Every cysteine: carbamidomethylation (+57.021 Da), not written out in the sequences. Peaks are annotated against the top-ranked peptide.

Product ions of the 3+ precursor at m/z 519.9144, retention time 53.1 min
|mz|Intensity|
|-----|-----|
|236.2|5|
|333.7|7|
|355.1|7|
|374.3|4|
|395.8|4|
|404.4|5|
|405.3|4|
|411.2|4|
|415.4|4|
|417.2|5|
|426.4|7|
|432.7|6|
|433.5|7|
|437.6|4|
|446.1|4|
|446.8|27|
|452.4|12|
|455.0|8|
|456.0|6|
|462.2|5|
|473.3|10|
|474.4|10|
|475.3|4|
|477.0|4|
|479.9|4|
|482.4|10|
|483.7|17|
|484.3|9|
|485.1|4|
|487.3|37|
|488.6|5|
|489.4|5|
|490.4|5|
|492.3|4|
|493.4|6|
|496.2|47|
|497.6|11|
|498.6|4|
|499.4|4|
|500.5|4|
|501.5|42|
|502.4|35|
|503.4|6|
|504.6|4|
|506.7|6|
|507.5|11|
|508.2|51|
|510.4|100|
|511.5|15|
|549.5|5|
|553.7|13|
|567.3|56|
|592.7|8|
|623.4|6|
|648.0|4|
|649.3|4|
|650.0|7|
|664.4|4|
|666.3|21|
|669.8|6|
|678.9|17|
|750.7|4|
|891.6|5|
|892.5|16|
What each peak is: b7++ at 411.2, b8++ at 446.8, y3 at 452.4, y12+++ or y8-H2O++ at 482.4, b9-H2O++ at 487.3, b9++ at 496.2, b10++ at 553.7, y4 at 567.3, y5 at 666.3, b8 at 892.5
Suggested sequence: LRSGYEDAVDYNR
Conf.: strong, 90%
PTMs: none
Chemical formula: C66H100N20O24
Calculated monoisotopic mass: 1556.7219 Da
Error: -0.4 ppm
Explained intensity: 31%
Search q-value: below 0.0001
Protein match: 3-hydroxy-3-methylglutaryl coenzyme A synthase (mvaS, A0A0H3KAI2)
Position in protein: 259-271
Species: Staphylococcus aureus
Observed mass: 1556.721 Da

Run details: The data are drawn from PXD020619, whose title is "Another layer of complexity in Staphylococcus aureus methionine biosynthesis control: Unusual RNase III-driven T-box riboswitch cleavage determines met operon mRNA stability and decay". The sample under study is from Staphylococcus aureus subsp. aureus str. Newman. Protease for the digest: trypsin. The method of fragmentation was CID. Fragment masses are of low resolution, good to about 0.5 m/z.